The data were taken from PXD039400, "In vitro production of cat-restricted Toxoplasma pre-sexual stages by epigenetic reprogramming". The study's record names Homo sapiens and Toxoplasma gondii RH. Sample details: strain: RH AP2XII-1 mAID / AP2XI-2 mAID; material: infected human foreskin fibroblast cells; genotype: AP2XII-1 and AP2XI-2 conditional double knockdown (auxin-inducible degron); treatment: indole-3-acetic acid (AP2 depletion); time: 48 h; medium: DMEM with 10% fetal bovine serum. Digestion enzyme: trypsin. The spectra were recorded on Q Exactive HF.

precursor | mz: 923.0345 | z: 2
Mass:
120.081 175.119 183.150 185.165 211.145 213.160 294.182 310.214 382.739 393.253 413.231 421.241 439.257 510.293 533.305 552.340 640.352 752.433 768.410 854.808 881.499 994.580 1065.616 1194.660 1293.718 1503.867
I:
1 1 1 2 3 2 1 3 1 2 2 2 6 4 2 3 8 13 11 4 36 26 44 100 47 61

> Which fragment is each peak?
y(1)+ +R	175.119
y(3)+ +TH	413.231
y(5)+ +NL	640.352
y(6)+ +Q	768.410
y(7)+ +L	881.499
y(8)+ +I	994.580
y(9)+ +A	1065.616
y(10)+ +E	1194.660
y(11)+ +V	1293.718
y(13)+ +PL	1503.867
y(13)++	752.433
b(2)+ +VL	213.160
b(4)+ +EP	439.257
b(5)+ +L	552.340
b(4)-H2O+	421.241
a(2)+	185.165
PL-CO internal	183.150
PL internal	211.145
PLV internal	310.214
PLVEA internal	510.293

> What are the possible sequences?
VLEPLVEAILQNLTHR 99%

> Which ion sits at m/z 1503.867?
Peak at m/z 1503.867, assigned y(13)+: the last 13 residues (PLVEAILQNLTHR), charge 1+.

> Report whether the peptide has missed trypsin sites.
None were missed.